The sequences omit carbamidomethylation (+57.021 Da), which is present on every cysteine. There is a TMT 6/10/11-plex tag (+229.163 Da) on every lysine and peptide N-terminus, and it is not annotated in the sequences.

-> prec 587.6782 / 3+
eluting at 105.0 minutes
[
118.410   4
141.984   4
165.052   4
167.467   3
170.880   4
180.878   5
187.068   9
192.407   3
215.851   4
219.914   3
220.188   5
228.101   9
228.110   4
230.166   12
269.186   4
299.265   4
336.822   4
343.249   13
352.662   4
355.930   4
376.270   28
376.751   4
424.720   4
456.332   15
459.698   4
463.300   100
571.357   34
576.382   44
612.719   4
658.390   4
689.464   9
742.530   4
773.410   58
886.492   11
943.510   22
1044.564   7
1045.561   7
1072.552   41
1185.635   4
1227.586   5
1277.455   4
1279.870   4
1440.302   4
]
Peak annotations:
* 187.068 = internal GE
* 230.166 = whole tag
* 343.249 = b(1)
* 376.270 = y(1)
* 456.332 = b(2)
* 463.300 = y(2)
* 571.357 = b(3)
* 576.382 = y(3)
* 658.390 = b(4)
* 689.464 = y(4)
* 773.410 = b(5)
* 886.492 = b(6)
* 943.510 = b(7)
* 1044.564 = a(8)
* 1045.561 = a(8) 13C
* 1072.552 = b(8)
* 1185.635 = b(9)
Top hit: LLN[Deamidated]SDLGELISK
Estimated confidence: 0.99
Not ruled out: none close
PTMs: deamidation on N3
Chemical formula: C73[13C]8H139N15[15N]2O25
Monoisotopic mass: 1760.0337 Da
Mass error: -11.9 ppm
Matched intensity: 79%
Order not shown by the fragments: none

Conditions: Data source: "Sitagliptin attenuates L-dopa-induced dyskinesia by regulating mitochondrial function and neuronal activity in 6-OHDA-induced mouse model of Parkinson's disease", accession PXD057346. Sample: Mus musculus. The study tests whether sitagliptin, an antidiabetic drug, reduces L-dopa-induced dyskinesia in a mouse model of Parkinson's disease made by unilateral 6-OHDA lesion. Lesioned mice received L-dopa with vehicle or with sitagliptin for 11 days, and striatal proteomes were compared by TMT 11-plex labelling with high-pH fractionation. Experimental condition: run type: fraction series; material: striatum; mixed conditions: vehicle + L-dopa and sitagliptin + L-dopa; fraction: fraction 05. Protein digestion was performed with trypsin. Spectra were recorded on Orbitrap Exploris 240 using HCD fragmentation.